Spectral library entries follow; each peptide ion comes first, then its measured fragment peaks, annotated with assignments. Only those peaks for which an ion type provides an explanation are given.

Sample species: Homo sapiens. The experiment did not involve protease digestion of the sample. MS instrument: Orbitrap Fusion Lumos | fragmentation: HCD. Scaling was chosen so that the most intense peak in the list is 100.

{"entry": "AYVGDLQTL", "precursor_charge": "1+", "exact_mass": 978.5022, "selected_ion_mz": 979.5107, "mz": [132.102, 136.076, 207.113, 235.107, 272.124, 286.139, 334.176, 343.197, 357.176, 361.209, 385.207, 391.197, 414.198, 435.187, 456.283, 458.225, 478.230, 488.213, 506.224, 591.314, 601.297, 619.309, 628.330, 729.358], "ab": [15, 29, 60, 100, 82, 40, 28, 58, 37, 13, 21, 11, 20, 26, 10, 14, 10, 39, 54, 32, 10, 26, 11, 10], "ann": ["y(1)", "Imm-Y", "a(2)", "b(2)", "int(VGD)", "int(GDL)", "b(3)", "y(3)-H2O", "int(DLQ)", "y(3)", "int(VGDL)", "b(4)", "int(GDLQ)", "int(YVGD)", "y(4)-H2O", "int(DLQT)", "a(5)", "b(5)-H2O", "b(5)", "a(6)", "b(6)-H2O", "b(6)", "y(6)-H2O", "b(7)-H2O"]}
ID confidence: high, 99%